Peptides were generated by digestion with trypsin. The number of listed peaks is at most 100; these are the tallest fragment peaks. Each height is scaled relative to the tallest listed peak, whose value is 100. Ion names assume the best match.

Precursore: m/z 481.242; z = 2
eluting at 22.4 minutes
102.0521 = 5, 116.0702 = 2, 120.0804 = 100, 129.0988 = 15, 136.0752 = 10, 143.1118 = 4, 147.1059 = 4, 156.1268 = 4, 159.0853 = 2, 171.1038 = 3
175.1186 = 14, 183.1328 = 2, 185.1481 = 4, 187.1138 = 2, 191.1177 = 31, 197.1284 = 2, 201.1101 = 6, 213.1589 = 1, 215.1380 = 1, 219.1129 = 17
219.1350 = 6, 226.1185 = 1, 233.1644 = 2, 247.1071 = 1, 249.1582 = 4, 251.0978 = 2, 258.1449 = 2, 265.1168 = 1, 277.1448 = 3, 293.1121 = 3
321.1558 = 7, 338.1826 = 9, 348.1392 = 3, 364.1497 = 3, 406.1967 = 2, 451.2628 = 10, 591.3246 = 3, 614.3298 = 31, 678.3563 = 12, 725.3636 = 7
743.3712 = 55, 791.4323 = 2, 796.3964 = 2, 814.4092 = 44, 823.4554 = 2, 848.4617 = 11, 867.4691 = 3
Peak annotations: 175.1186 y_1 | 338.1826 y_2 | 451.2628 y_3 | 614.3298 y_4 | 743.3712 y_5 | 814.4092 y_6 | 219.1129 b_2 | 321.1558 y_2-NH3 | 725.3636 y_5-H2O | 796.3964 y_6-H2O | 191.1177 a_2 | 265.1168 internal EY-CO | 293.1121 internal EY | 364.1497 internal AEY | 406.1967 internal EYI | 120.0804 immonium F | 136.0752 immonium Y
Best candidate: FAEYIYR
Estimated confidence: 0.99
Modifications: none; Elemental formula: C47H64N10O12; Calculated monoisotopic mass: 960.4705 Da; Explained intensity: 75%; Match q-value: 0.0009; Precursor neutral mass: 960.469 Da; Peptide ends: one end was not made by the enzyme